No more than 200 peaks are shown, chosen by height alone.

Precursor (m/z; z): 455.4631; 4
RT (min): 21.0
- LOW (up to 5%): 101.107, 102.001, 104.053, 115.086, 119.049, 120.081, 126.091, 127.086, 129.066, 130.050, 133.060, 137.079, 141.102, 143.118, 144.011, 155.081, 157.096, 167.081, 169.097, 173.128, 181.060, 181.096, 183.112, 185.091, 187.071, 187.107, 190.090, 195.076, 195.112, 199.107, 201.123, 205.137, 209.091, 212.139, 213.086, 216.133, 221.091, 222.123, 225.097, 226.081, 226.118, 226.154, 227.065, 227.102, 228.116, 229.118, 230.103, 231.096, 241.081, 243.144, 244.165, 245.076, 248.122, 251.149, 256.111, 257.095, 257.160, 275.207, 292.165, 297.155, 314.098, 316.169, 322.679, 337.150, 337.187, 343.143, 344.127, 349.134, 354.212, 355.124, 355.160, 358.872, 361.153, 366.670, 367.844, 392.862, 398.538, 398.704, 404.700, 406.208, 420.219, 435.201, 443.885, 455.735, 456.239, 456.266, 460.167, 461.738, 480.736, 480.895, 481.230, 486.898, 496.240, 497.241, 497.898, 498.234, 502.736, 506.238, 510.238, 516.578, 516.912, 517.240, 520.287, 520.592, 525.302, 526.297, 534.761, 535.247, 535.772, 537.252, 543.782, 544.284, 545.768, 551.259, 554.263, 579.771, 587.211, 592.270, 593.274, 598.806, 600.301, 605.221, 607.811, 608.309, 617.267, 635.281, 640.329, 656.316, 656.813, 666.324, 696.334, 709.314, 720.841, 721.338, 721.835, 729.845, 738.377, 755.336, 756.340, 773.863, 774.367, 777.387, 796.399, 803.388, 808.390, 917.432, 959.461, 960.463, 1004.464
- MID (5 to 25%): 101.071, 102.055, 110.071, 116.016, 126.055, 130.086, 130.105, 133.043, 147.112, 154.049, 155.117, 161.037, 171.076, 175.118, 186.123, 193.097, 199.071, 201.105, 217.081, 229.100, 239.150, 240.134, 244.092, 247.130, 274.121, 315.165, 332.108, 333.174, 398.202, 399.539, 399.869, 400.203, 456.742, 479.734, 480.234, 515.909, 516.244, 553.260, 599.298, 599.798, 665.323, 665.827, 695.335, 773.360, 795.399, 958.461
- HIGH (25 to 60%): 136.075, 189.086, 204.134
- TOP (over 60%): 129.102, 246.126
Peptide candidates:
* C(cam)ISEDQKYGGKGYEGK - very strong, 99%
Modified residues: carbamidomethylation on C1; Chemical formula: C77H119N21O28S; Calculated mass: 1817.8254 Da; Matched intensity: 66%; Bond coverage: 13 of 15; Organism: Homo sapiens; Measured neutral mass: 1817.823 Da; Order not shown by the fragments: C1-I2, G10-K11
Peak labels: 147.112 is y1, 204.134 is y2, 333.174 is y3, 496.240 is y4, 553.260 is y5, 738.377 is y7, 795.399 is y8, 398.202 is y8^2, 958.461 is y9, 479.734 is y9^2, 543.782 is y10^2, 607.811 is y11^2, 665.323 is y12^2, 443.885 is y12^3, 729.845 is y13^2, 486.898 is y13^3, 773.360 is y14^2, 515.909 is y14^3, 274.121 is b2, 361.153 is b3, 605.221 is b5, 129.102 is y1-H2O, 130.086 is y1-NH3, 186.123 is y2-H2O, 187.107 is y2-NH3, 315.165 is y3-H2O, 535.247 is y5-H2O, 777.387 is y8-H2O, 598.806 is y11-H2O^2, 599.298 is y11-NH3^2, 656.316 is y12-H2O^2, 656.813 is y12-NH3^2, 720.841 is y13-H2O^2, 256.111 is b2-H2O, 343.143 is b3-H2O, 587.211 is b5-H2O, 133.043 is a1, 246.126 is a2, 173.128 is IS-CO internal, 183.112 is IS-H2O internal, 187.071 is EG internal, 189.086 is SE-CO internal, 193.097 is YG-CO internal, 199.071 is SE-H2O internal, 201.123 is IS internal, 217.081 is SE internal, 221.091 is YG internal, 227.065 is ED-H2O internal, 243.144 is GGK internal, 244.092 is DQ internal, 245.076 is ED internal, 257.160 is QK internal, 292.165 is KY internal, 314.098 is SED-H2O internal, 332.108 is SED internal, 406.208 is KYGG internal, 460.167 is SEDQ internal, 101.071 is immonium Q, 101.107 is immonium K, 102.055 is immonium E, 136.075 is immonium Y, 130.105 is y1-H2O+i, 137.079 is immonium Y+i, 190.090 is SE-CO internal+i, 205.137 is y2+i, 247.130 is a2+i, 316.169 is y3-H2O+i, 398.704 is y8^2+i, 480.234 is y9^2+i, 480.736 is y9^2+2i, 497.241 is y4+i, 516.244 is y14^3+i, 516.578 is y14^3+2i, 516.912 is y14^3+3i, 544.284 is y10^2+i, 554.263 is y5+i, 599.798 is y11-NH3^2+i, 600.301 is y11-NH3^2+2i, 608.309 is y11^2+i, 665.827 is y12^2+i, 666.324 is y12^2+2i, 721.338 is y13-H2O^2+i, 721.835 is y13-H2O^2+2i, 773.863 is y14^2+i, 774.367 is y14^2+2i, 796.399 is y8+i, 959.461 is y9+i, 960.463 is y9+2i

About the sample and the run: The specimen is from Homo sapiens. Enzyme: trypsin. Frag. method: HCD.